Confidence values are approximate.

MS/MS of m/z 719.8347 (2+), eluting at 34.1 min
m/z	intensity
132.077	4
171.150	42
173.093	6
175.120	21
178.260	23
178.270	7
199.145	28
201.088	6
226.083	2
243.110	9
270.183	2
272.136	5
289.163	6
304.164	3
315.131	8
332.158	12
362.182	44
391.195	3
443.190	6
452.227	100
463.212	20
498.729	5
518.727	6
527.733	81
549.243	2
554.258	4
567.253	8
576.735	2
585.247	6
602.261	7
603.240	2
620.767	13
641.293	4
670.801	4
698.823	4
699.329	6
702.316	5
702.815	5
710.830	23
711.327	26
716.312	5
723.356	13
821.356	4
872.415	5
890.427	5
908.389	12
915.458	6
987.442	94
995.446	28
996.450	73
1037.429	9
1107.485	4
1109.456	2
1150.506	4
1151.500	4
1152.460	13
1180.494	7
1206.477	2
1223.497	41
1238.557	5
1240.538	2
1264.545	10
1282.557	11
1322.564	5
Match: VVADESDRDYGGR (confidence 99%)
Modifications: none | Chemical formula: C58H91N19O24 | Intensity explained: 70% | Protein: Iron(III) ABC transporter, ATP-binding protein (sfuC, Q2K2Y4) | Location: 279-291 | Species: Rhizobium etli | Order taken from the database: S6-D7
Matched peaks: 171.150 a2+ | 175.120 y1+ | 199.145 b2+ | 270.183 b3+ | 272.136 y3-NH3+ | 289.163 y3+ | 362.182 y6++ | 452.227 y4+ | 463.212 y8++ | 518.727 y9-H2O++ | 527.733 y9++ | 549.243 y5-H2O+ | 567.253 y5+ | 576.735 y10-NH3++ | 585.247 y10++ | 620.767 y11++ | 710.830 prec-H2O++ | 711.327 prec-NH3++ | 716.312 b7+ | 723.356 y6+ | 821.356 y7-NH3+ | 872.415 b8+ | 908.389 y8-NH3+ | 987.442 b9+ | 1037.429 y9-NH3+ | 1150.506 b10+ | 1151.500 b10+ isotope | 1152.460 y10-NH3+ | 1223.497 y11-NH3+ | 1264.545 b12+ | 1322.564 y12-NH3+
Probable second peptide in the scan: AENQPEQSYSER (2+), giving 201.088 b2+ | 304.164 y2+ | 315.131 b3+ | 391.195 y3+ | 443.190 b4+ | 554.258 y4+ | 641.293 y5+ | 995.446 y8+

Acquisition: The analysed material came from Rhizobium etli CFN 42. Sample conditions: strain: CFN42; material: bacteroids from root nodules; setting: symbiosis with Phaseolus vulgaris; time: 18 days post-inoculation. Protease for the digest: trypsin. Recorded with HCD fragmentation (instrument: LTQ).